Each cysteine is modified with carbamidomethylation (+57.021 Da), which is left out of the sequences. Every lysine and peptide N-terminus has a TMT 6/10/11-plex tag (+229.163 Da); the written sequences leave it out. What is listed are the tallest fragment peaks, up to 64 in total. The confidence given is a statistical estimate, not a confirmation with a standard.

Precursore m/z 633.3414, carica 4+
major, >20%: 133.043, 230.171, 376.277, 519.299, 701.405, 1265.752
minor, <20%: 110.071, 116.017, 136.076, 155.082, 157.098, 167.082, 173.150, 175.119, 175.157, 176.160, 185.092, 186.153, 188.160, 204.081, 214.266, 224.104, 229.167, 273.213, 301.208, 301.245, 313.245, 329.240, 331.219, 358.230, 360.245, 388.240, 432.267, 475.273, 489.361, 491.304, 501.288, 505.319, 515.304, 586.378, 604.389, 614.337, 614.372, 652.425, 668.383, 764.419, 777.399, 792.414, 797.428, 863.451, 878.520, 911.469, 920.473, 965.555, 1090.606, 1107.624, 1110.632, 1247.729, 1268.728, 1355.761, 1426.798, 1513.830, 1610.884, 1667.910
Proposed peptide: TTSLCAGPSASKNEYEK (0.99)
Modifications: only the fixed ones | Chemical formula: C100[13C]12H183N24[15N]3O36S | Share of listed intensity explained: 56% | Bond coverage: 15 of 16 | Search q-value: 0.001 | Organism: Homo sapiens | Neutral mass: 2529.336 Da
Ion assignments: 230.17 is cleaved tag; 519.30 is b3; 376.28 is y1; 133.04 is Imm-C(cam); 501.29 is b3-H2O; 792.41 is b5; 505.32 is y2; 432.27 is b2; 668.38 is y3; 614.37 is b4-H2O; 764.42 is a5; 1610.88 is y10; 331.22 is b1; 1355.76 is y7; 491.30 is a3; 1513.83 is y9; 1426.80 is y8; 136.08 is Imm-Y; 920.47 is b7; 797.43 is y4; 863.45 is b6; 1667.91 is y11; 911.47 is y5; 1268.73 is y6

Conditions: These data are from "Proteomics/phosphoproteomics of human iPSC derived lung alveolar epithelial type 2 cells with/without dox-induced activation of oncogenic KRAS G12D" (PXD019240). The biological source of the sample is Homo sapiens. Proteins were subjected to digestion with trypsin. Mass spectrometer: Q Exactive HF-X. These are deconvoluted peaks, so an ion of higher charge, the precursor included, can appear at its 1+ m/z.